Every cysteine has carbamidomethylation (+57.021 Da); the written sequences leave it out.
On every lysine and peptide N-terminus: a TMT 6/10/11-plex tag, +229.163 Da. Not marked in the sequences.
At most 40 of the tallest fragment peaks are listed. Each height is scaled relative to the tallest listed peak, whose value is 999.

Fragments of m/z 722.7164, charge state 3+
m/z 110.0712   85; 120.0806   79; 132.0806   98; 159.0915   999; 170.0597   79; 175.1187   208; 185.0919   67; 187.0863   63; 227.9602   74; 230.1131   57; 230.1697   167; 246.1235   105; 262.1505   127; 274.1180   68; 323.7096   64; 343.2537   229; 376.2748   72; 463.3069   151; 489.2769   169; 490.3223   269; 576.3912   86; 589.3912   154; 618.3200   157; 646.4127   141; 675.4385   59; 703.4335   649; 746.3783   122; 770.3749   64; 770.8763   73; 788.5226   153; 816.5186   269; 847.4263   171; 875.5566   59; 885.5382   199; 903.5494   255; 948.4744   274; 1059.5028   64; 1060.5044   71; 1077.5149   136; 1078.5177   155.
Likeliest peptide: LFVGGLSWETTQENLSR
Confidence in the match: 99%
Close rivals: none
Molecular formula: C94[13C]4H153N24[15N]O30
Theoretical neutral mass: 2165.1320 Da
Explained intensity: 85%
Bonds covered: 15 of 16
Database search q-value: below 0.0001
Measured neutral mass: 2165.127 Da
Residues whose order the peaks leave open: N14-L15
Identified fragments: 175.1187 y1, 262.1505 y2, 489.2769 y4, 618.3200 y5, 746.3783 y6, 847.4263 y7, 948.4744 y8, 1077.5149 y9, 343.2537 b1, 490.3223 b2, 589.3912 b3, 646.4127 b4, 703.4335 b5, 816.5186 b6, 903.5494 b7, 1059.5028 y9-H2O, 885.5382 b7-H2O, 675.4385 a5, 788.5226 a6, 875.5566 a7, 230.1131 internal TQ, 246.1235 internal SW-CO, 274.1180 internal SW, 120.0806 imm F, 159.0915 imm W, 230.1697 intact tag, 1060.5044 y9-H2O 13C, 1078.5177 y9 13C

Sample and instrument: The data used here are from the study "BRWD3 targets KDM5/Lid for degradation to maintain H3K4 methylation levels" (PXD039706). The biological material was derived from Drosophila melanogaster. Experimental condition: material: embryos; time: 18-24 h after egg laying; extract: anti-HA immunoprecipitation; mixed conditions: BRWD3-HA IP and Oregon-R control IP, 3 replicates each. Enzyme used for proteolysis: trypsin. How were the spectra acquired? On Orbitrap Fusion, using HCD.